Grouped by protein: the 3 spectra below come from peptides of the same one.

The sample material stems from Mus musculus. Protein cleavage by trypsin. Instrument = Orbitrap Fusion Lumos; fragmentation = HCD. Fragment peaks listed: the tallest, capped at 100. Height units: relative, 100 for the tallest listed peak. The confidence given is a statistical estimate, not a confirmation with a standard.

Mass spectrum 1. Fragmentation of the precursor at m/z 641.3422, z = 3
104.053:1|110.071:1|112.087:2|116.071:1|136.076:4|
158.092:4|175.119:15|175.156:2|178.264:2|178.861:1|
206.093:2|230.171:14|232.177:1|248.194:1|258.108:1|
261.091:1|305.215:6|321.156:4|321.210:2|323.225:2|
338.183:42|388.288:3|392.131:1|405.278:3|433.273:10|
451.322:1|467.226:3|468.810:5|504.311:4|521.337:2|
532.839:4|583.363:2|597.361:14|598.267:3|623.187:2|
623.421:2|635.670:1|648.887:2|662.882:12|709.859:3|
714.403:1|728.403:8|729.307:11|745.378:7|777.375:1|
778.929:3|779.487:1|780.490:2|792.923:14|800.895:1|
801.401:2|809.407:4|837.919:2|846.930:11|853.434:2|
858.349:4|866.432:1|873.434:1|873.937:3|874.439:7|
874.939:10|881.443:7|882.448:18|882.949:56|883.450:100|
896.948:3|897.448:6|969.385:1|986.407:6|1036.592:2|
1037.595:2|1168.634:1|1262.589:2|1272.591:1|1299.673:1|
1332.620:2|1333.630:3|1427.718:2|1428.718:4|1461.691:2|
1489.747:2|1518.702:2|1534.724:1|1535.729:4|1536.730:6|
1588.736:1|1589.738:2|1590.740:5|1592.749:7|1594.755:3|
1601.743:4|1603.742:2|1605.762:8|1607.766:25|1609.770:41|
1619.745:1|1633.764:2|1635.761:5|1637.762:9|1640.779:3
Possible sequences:
- [+304.2071]-QAK[+304.2071]QEMMEYR (99%)
Explained peaks:
ion	m/z
imm. M	104.05
imm. R-NH3	112.09
imm. Y	136.08
y1-NH3	158.09
y1	175.12
intact tag	305.22
y2-NH3	321.16
y2	338.18
internal EMM	392.13
a1	405.28
b1	433.27
y3	467.23
b3++	468.81
b2	504.31
b4++	532.84
b5++	597.36
y4	598.27
parent-NH3+++	635.67
b6++	662.88
y8++	709.86
b7++	728.40
y5	729.31
y9++	745.38
b8++	792.92
y6	858.35
y7-NH3	969.39
y7	986.41
y9	1489.75

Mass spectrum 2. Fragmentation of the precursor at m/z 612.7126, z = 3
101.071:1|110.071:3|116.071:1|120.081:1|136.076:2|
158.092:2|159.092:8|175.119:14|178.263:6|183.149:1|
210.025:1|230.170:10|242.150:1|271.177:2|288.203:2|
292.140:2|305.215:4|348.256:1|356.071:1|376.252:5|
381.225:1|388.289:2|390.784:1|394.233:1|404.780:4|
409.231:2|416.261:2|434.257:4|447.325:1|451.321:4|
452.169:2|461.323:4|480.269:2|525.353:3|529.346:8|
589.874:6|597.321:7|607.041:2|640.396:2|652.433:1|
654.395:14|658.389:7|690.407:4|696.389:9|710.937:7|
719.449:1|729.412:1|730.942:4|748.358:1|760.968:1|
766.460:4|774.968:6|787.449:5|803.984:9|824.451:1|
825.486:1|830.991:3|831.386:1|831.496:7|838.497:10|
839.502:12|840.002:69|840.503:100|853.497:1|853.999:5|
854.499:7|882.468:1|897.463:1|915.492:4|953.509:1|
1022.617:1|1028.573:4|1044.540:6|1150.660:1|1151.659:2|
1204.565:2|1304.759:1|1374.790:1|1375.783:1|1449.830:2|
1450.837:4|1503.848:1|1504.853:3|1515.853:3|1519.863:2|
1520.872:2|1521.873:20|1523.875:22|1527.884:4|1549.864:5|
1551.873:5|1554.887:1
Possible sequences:
- [+304.2071]-AK[+304.2071]LQEEIQLR (99%)
Explained peaks:
ion	m/z
imm. Q	101.07
y1-NH3	158.09
y1	175.12
y2-NH3	271.18
y2	288.20
intact tag	305.22
a1	348.26
b1	376.25
b2++	404.78
y3	416.26
b3++	461.32
b4++	525.35
y4	529.35
b5++	589.87
parent-NH3+++	607.04
b6++	654.40
y5	658.39
b7++	710.94
y9++	730.94
b8-NH3++	766.46
b8++	774.97
y7	915.49
y8	1028.57
Likely interfering peptide: [+304.2071]-EYVWAPGHC[+57.0215]PC[+57.0215]PPLAPHR, 4+, precursor 612.81. Ions: y3 409.23, y4 480.27, b2 597.32, y6 690.41, b3 696.39, b4 882.47, b5 953.51, y9 1044.54, y10 1204.57

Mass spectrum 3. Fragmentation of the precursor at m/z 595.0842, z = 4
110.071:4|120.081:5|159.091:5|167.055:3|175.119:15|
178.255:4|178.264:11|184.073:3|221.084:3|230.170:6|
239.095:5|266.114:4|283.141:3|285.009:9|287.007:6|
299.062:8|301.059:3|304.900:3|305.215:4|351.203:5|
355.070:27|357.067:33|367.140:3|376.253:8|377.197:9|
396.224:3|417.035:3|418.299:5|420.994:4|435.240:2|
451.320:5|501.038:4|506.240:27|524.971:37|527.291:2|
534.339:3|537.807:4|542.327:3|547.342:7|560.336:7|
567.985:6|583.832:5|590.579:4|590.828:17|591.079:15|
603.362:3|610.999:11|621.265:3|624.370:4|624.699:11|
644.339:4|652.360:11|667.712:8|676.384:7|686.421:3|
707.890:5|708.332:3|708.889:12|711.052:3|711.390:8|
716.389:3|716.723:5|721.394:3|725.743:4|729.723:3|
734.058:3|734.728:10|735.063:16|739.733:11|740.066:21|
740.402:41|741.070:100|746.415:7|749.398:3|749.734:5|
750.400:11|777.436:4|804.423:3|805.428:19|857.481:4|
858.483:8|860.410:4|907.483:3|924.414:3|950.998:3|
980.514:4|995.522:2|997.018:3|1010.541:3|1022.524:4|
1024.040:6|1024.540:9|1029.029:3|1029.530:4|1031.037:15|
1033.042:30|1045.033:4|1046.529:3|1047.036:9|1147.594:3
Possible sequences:
- [+304.2071]-LEEEIRHLK[+304.2071]DEMAR (99%)
Explained peaks:
ion	m/z
imm. H	110.07
y1	175.12
intact tag	305.22
y3	377.20
b1	418.30
y8+++	435.24
y4	506.24
y10+++	524.97
y6++	527.29
b6++	537.81
b2	547.34
y11+++	567.99
y7++	583.83
parent-H2O++++	590.58
parent-NH3++++	590.83
parent-NH3++++ M+1	591.08
y12+++	611.00
y5	621.27
b10+++	624.70
y8++	652.36
b11+++	667.71
b3	676.38
b12+++	711.39
a4	777.44
b4	805.43
y12-NH3++	907.48
y13++	980.51

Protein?
Desmin (Des, P31001).

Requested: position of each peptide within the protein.
AKLQEEIQLR (191-200), QAKQEMMEYR (315-324), LEEEIRHLKDEMAR (369-382).

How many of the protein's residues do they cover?
34/469 residues (7%).